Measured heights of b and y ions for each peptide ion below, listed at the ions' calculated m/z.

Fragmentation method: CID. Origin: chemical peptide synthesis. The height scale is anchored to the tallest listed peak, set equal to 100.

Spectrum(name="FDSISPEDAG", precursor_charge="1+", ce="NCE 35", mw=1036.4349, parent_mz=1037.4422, mz_array=[488.199,550.251,575.231,647.304,688.315,775.347,776.346,890.374,891.373,962.410], intensity_array=[100,4,50,3,7,10,10,1,33,94], annotation=["y5","b5","y6","b6","y7","y8","b7","y9","b8","b9"])

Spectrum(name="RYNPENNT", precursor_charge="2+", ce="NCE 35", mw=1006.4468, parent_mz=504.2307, mz_array=[234.108,348.151,434.215,444.702,477.194,574.247,660.310,688.290,774.353,888.396], intensity_array=[8,12,100,50,4,79,21,4,25,21], annotation=["y2","y3","b3","b7(2+)","y4","y5","b5","y6","b6","b7"])

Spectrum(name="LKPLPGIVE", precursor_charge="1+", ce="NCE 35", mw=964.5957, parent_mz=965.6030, mz_array=[339.239,452.323,514.287,549.376,606.397,627.371,719.481,724.424,818.550,852.519], intensity_array=[8,2,100,3,5,3,18,70,30,3], annotation=["b3","b4","y5","b5","b6","y6","b7","y7","b8","y8"])